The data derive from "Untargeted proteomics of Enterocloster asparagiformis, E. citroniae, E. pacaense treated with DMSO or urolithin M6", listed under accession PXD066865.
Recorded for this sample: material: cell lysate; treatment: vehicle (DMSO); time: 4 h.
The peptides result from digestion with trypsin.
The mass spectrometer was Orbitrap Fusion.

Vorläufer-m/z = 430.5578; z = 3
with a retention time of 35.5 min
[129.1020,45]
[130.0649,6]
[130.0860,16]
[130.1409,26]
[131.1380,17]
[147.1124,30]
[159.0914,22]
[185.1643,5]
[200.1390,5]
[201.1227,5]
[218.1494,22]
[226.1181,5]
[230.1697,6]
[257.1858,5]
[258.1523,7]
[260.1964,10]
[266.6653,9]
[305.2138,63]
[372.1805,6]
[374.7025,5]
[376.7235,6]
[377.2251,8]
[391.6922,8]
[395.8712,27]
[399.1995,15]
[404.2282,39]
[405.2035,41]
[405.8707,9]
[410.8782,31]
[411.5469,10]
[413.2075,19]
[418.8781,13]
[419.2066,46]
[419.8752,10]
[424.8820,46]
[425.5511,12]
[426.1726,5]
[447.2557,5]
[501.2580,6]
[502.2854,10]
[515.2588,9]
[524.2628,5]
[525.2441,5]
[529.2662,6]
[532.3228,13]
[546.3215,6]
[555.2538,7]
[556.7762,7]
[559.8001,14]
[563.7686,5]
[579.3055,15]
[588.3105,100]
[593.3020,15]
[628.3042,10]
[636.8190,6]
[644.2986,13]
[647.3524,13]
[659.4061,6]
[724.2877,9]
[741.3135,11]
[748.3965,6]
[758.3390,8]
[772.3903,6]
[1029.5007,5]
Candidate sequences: {"NGDRVTDKWAK": 0.99}
Modified residues: none; Formula: C55H88N18O18; Theoretical neutral mass: 1288.6524 Da; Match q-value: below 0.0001; Observed mass: 1288.652 Da; Stretches of unproven order: R4-V5
Peak identities: y_10²⁺ 588.3105, prec-NH3³⁺ 424.8820, y_1-H2O 129.1020, y_3 404.2282, y_1 147.1124, y_2 218.1494, W immonium 159.0914, y_1-NH3 130.0860, y_10-H2O²⁺ 579.3055, y_9²⁺ 559.8001, y_4 532.3228, y_5 647.3524, b_7-NH3 741.3135, y_8²⁺ 502.2854, y_4²⁺ 266.6653, b_7 758.3390, y_4-NH3²⁺ 258.1523, y_6 748.3965, b_10-NH3²⁺ 563.7686, b_4-NH3 426.1726, b_5-NH3 525.2441, y_6²⁺ 374.7025, y_2-H2O 200.1390, y_2-NH3 201.1227